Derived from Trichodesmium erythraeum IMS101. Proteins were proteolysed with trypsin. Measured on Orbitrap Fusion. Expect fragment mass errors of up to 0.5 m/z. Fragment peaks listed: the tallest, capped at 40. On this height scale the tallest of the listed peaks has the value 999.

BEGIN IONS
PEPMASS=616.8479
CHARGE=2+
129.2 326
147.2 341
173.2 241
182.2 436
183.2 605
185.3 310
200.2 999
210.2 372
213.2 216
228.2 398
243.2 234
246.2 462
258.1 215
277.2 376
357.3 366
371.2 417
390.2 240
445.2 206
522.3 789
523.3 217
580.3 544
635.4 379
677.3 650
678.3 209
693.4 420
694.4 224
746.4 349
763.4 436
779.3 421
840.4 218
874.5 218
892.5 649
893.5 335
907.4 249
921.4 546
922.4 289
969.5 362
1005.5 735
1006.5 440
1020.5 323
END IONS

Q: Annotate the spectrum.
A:
a2 200.2
y4 522.3
y8 1005.5
y7 892.5
b5-H2O 580.3
y2 246.2
y8 iso1 1006.5
y6 763.4
b6-H2O 693.4
b2 228.2
y5 635.4
b2-H2O 210.2
y1 147.2
y7 iso1 893.5
y1-H2O 129.2
b7-H2O 840.4
y7-H2O 874.5
y4 iso1 523.3

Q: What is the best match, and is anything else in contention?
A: QVIEQIFEVK
Confidence: near certain
Not ruled out: none